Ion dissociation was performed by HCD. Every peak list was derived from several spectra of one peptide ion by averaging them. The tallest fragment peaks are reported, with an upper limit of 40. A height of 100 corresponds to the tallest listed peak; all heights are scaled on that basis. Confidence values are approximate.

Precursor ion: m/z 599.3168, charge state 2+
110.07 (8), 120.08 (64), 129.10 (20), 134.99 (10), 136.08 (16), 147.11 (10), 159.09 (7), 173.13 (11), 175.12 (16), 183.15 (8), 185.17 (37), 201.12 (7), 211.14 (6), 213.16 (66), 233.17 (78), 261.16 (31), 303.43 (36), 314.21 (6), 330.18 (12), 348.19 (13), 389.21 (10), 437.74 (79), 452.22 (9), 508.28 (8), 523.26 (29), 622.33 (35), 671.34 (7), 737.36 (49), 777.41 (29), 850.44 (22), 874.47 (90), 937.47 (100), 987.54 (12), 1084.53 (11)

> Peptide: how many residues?
Length: 10 residues.

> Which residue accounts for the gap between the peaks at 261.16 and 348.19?
The residue mass of serine (S) is 87.03, which matches the gap of 87.03.

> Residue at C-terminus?
Arginine, symbol R.

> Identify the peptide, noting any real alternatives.
LFSLDVAYNR 99%

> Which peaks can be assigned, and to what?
[(937.47, "y8+"), (233.17, "a2+"), (120.08, "F immonium"), (737.36, "y6+"), (622.33, "y5+"), (261.16, "b2+"), (523.26, "y4+"), (850.44, "y7+"), (175.12, "y1+"), (136.08, "Y immonium"), (348.19, "b3+"), (330.18, "b3-H2O+"), (1084.53, "y9+"), (173.13, "internal SL-CO"), (452.22, "y3+"), (201.12, "internal SL")]